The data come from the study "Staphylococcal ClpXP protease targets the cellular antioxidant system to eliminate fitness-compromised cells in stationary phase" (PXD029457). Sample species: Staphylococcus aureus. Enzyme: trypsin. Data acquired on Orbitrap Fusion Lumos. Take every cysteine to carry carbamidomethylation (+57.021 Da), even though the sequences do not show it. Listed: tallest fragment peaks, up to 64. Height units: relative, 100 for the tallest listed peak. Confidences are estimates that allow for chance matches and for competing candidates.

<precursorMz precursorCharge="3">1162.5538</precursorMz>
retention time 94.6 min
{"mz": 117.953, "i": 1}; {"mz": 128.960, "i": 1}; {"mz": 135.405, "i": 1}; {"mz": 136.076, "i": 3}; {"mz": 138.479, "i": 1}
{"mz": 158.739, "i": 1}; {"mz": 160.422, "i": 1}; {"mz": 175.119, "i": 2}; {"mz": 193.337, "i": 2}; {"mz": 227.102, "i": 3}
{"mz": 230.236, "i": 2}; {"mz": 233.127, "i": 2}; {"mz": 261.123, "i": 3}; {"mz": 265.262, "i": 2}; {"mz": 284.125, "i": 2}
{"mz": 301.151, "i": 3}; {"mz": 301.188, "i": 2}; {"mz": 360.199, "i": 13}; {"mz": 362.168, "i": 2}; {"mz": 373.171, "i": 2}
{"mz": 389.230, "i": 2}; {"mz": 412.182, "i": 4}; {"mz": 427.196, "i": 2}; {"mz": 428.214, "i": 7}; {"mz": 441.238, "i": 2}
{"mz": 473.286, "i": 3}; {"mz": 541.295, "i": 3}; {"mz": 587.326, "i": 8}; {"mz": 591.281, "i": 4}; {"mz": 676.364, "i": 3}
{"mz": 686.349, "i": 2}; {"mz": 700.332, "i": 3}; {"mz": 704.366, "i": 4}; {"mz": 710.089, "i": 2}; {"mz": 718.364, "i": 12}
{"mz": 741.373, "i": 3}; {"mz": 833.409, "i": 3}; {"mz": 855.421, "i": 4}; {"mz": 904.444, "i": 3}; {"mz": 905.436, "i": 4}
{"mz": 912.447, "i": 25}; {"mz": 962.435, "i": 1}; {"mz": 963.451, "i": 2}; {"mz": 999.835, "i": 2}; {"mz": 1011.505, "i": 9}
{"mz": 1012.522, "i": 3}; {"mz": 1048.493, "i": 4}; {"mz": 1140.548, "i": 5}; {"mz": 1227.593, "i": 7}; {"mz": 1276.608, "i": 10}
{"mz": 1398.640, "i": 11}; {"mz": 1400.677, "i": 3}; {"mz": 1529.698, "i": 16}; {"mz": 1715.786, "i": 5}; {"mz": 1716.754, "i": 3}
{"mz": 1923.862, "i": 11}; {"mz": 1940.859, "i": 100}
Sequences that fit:
1. YPTTQIEASGLDVGLPEGQMGNSEVGHMNIGAGR	99%
Modifications: none; Molecular formula: C146H233N43O52S2; Explained intensity: 84%; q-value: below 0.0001; Order not shown by the fragments: Y1-P2, T4-Q5, S9-G10, L11-D12, V13-L15, P16-Q19, G21-N22, G31-G33
Assignments:
mz,ion
175.119,y1
360.199,y4
473.286,y5
587.326,y6
718.364,y7
855.421,y8
428.214,y8^2
912.447,y9
1011.505,y10
1140.548,y11
1227.593,y12
1398.640,y14
1529.698,y15
1940.859,y19
261.123,b2
362.168,b3
591.281,b5
704.366,b6
833.409,b7
904.444,b8
1048.493,b10
1276.608,b12
1923.862,y19-NH3
962.435,y19-NH3^2
686.349,b6-H2O
233.127,a2
676.364,a6
227.102,int PE
284.125,int PEG
373.171,int SGLD
412.182,int PEGQ
541.295,int PTTQI
136.076,immonium Y